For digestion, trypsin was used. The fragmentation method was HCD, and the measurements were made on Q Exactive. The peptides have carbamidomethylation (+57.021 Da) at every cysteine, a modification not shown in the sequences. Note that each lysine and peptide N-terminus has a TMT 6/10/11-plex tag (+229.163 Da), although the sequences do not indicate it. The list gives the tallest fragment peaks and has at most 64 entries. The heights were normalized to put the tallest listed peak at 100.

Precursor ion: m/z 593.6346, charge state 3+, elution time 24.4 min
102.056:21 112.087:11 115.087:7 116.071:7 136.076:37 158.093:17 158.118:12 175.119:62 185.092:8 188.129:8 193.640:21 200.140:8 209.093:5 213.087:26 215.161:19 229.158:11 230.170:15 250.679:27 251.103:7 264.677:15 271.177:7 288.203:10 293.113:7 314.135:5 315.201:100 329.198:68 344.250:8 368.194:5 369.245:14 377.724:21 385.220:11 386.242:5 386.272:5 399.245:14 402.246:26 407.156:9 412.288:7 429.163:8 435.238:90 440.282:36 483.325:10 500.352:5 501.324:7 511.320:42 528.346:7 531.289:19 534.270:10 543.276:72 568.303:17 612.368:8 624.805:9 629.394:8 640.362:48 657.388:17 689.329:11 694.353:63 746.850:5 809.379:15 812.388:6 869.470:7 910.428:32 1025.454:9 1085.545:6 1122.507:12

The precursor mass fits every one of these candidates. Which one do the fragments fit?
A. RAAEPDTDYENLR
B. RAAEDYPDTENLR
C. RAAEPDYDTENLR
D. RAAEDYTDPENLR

A
Compare the matched b and y ions: 23 for A, 14 for B, 19 for C and 14 for D.

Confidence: near certain, 99%
Fragment ions: 102.056 -> E immonium | 112.087 -> R-NH3 immonium | 136.076 -> Y immonium | 158.093 -> y1-NH3 | 175.119 -> y1 | 185.092 -> internal-PD-CO | 193.640 -> b1²⁺ | 213.087 -> internal-PD | 229.158 -> b2²⁺ | 230.170 -> intact tag | 264.677 -> b3²⁺ | 271.177 -> y2-NH3 | 288.203 -> y2 | 293.113 -> internal-YE | 314.135 -> internal-PDT | 329.198 -> b4²⁺ | 377.724 -> b5²⁺ | 385.220 -> y3-NH3 | 386.272 -> b1 | 402.246 -> y3 | 407.156 -> internal-YEN | 429.163 -> internal-PDTD | 435.238 -> b6²⁺ | 440.282 -> b2-NH3 | 500.352 -> a3 | 511.320 -> b3-NH3 | 528.346 -> b3 | 531.289 -> y4 | 534.270 -> b8-H2O²⁺ | 543.276 -> b8²⁺ | 624.805 -> b9²⁺ | 629.394 -> a4 | 640.362 -> b4-NH3 | 657.388 -> b4 | 689.329 -> b10²⁺ | 694.353 -> y5 | 809.379 -> y6 | 869.470 -> b6 | 910.428 -> y7 | 1025.454 -> y8 | 1085.545 -> b8 | 1122.507 -> y9